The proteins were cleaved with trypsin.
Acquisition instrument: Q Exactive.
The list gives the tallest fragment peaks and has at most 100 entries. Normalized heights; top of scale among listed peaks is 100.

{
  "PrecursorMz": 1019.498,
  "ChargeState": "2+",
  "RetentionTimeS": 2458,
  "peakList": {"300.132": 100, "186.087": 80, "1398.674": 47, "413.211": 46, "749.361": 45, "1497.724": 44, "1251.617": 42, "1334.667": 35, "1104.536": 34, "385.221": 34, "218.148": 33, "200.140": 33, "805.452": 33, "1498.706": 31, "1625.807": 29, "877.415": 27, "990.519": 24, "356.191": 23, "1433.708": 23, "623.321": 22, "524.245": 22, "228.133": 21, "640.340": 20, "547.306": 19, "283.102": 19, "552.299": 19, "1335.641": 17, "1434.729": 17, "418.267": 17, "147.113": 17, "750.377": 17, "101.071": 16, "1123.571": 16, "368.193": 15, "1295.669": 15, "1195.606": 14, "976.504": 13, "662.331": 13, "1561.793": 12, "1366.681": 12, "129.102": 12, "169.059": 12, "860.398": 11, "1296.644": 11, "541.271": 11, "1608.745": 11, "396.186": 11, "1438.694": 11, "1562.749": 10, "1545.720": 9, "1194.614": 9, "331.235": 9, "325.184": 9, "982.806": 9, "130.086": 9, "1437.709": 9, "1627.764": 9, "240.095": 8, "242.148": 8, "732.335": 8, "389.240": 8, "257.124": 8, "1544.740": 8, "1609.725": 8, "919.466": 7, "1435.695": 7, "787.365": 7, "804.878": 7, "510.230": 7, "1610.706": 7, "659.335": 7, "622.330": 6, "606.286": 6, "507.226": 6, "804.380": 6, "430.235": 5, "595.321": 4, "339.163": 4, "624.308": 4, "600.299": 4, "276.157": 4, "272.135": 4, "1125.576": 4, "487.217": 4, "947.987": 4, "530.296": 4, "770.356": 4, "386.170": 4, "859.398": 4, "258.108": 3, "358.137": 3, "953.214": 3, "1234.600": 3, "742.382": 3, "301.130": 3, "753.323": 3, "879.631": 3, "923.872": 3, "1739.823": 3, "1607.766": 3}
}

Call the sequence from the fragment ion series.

The neutral mass of the precursor (m/z 1019.498, 2+) is 2036.981 Da.

y series from the C-terminal end, starting value H2O + H+ (19.018):
y1 147.113: +128.095 = K
y2 218.148: +71.035 = A
y3 331.235: +113.087 = L/I
y4 418.267: +87.032 = S
y5 547.306: +129.039 = E
y6 662.331: +115.025 = D
y7 749.361: +87.030 = S
y8 877.415: +128.054 = Q
y9 990.519: +113.104 = L/I
y11 1251.617: +261.098 = a gap that fits C(+57.02) + T, or F + N, or M(+15.99) + N (order open)
y13 1497.724: +246.107 = a gap that fits M(+15.99) + V (order open)
How far from the last y ion to MH+? 540.26 = a gap (residues unknown)

b ladder, read from the N-terminal end, beginning with a proton (1.007):
b2 186.087: +185.080 = a gap that fits A + N, or G + Q (order open)
b3 300.132: +114.045 = N
b4 413.211: +113.079 = L/I
b5 541.271: +128.060 = Q
b6 640.340: +99.069 = V
b7 787.365: +147.025 = M(+15.99)

Reading, N- to C-terminus: [gap 185.080]NLQVM[Oxidation][gap 261.098]LQSDESLAK (unresolved stretches are given as masses). Mass does not tell L from I, so L stands for either.

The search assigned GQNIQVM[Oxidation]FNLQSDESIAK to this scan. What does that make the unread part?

- GQ: calculated 185.080, observed 185.080
- FN: calculated 261.111, observed 261.098
Calculated mass 2036.984 Da; observed 2036.981 Da.

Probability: 0.99
Annotation: imm(Q) (101.07), y1-H2O (129.10), y1-NH3 (130.09), y1 (147.11), b2-NH3 (169.06), b2 (186.09), y2-H2O (200.14), y2 (218.15), NI internal (228.13), IQ internal (242.15), a3 (272.14), b3-NH3 (283.10), b3 (300.13), y3 (331.24), QNI internal (356.19), a4 (385.22), b4-NH3 (396.19), b4 (413.21), y4 (418.27), b5-NH3 (524.25), b5 (541.27), y5 (547.31), b6-H2O (622.33), b6-NH3 (623.32), b6 (640.34), y6 (662.33), y7-NH3 (732.34), y7 (749.36), b7-NH3 (770.36), b7 (787.37), y14-H2O++ (804.38), y14-NH3++ (804.88), y8-NH3 (860.40), y8 (877.42), y9 (990.52), y10 (1104.54), y11-NH3 (1234.60), y11 (1251.62), y12 (1398.67), y13 (1497.72), y14-H2O (1607.77), y14-NH3 (1608.75), y14 (1625.81)
Likely also present: ITQQEAATAFGNPGVYIEK [z=2] - y2 (276.16), y3 (389.24), y4 (552.30), b5 (600.30), y9 (976.50), y10 (1123.57), y11 (1194.61)